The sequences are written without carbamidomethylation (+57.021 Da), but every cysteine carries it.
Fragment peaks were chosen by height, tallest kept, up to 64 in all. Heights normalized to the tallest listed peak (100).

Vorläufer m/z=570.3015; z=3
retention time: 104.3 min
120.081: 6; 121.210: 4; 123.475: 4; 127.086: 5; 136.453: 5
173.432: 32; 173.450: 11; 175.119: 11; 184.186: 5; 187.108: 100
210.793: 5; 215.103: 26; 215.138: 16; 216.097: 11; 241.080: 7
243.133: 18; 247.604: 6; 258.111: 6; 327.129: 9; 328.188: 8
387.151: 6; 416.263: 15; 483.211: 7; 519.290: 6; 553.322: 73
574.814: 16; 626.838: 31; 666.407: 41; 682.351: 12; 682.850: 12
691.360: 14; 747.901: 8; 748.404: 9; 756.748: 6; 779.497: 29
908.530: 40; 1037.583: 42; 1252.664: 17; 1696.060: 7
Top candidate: DVIESQEELIHQLR
Assignment confidence: 99%
Modifications: none
Elemental formula: C73H121N21O26
Error: +2.1 ppm
Bonds covered: 10 of 13
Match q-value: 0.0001
Order taken from the database: D1-V2, S5-Q6, Q12-L13
Annotated peaks:
120.081: 6 [?]; 121.210: 4 [?]; 123.475: 4 [?]; 127.086: 5 [?]; 136.453: 5 [?]
173.432: 32 [?]; 173.450: 11 [?]; 175.119: 11 [y1]; 184.186: 5 [?]; 187.108: 100 [a2]
210.793: 5 [?]; 215.103: 26 [b2]; 215.138: 16 [internal IE-CO]; 216.097: 11 [internal SQ]; 241.080: 7 [?]
243.133: 18 [internal IE]; 247.604: 6 [?]; 258.111: 6 [internal QE]; 327.129: 9 [?]; 328.188: 8 [b3]
387.151: 6 [internal QEE]; 416.263: 15 [y3]; 483.211: 7 [?]; 519.290: 6 [y8^2]; 553.322: 73 [y4]
574.814: 16 [y9-NH3^2]; 626.838: 31 [y10^2]; 666.407: 41 [y5]; 682.351: 12 [y11-H2O^2]; 682.850: 12 [y11-NH3^2]
691.360: 14 [y11^2]; 747.901: 8 [y12^2]; 748.404: 9 [y12^2+i]; 756.748: 6 [?]; 779.497: 29 [y6]
908.530: 40 [y7]; 1037.583: 42 [y8]; 1252.664: 17 [y10]; 1696.060: 7 [?]

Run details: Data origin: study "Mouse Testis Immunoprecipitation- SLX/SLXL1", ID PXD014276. Species: Mus musculus. Experimental condition: material: testis lysate; treatment: SLX/SLXL1 antibody immunoprecipitation. The sample was digested using trypsin. Fragmentation was carried out by HCD.